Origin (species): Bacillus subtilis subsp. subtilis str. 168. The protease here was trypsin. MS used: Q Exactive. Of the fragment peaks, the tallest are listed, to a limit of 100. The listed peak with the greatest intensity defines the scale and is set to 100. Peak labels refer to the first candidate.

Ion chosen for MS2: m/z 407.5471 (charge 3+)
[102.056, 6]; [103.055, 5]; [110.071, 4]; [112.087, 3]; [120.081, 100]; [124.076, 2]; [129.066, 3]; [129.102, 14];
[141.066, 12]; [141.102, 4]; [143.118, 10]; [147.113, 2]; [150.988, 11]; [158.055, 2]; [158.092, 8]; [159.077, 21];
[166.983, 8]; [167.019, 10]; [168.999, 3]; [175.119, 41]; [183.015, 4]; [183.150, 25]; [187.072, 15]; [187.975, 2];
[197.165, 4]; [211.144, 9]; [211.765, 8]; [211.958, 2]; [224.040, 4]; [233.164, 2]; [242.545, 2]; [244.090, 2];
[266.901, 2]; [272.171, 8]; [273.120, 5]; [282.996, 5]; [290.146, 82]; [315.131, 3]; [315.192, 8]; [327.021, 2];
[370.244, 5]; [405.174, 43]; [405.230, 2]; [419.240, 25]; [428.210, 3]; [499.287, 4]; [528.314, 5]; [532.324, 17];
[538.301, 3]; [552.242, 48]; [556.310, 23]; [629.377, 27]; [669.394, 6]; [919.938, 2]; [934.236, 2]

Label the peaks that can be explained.
  175.119 y1 +R
  290.146 y2 +D
  405.174 y3 +D
  552.242 y4 +F
  370.244 b4
  499.287 b5 +E
  556.310 b6 +G
  669.394 b7 +L
  158.092 y1-NH3
  273.120 y2-NH3
  538.301 b6-H2O
  528.314 a6
  129.066 internal-AG
  159.077 internal-GE-CO
  187.072 internal-GE
  315.131 internal-AGEG
  102.056 immonium E
  112.087 immonium R-NH3
  120.081 immonium F

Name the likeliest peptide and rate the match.
1. KLAGEGLFDDR: 99%

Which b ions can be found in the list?
b4, b5, b6 and b7.

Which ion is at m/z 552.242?
Identity of m/z 552.242: y4 - the last 4 residues (FDDR), charge 1+.

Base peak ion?
At m/z 120.081: immonium F, corresponding to the immonium ion of phenylalanine.

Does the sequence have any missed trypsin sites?
1 skipped, after K1.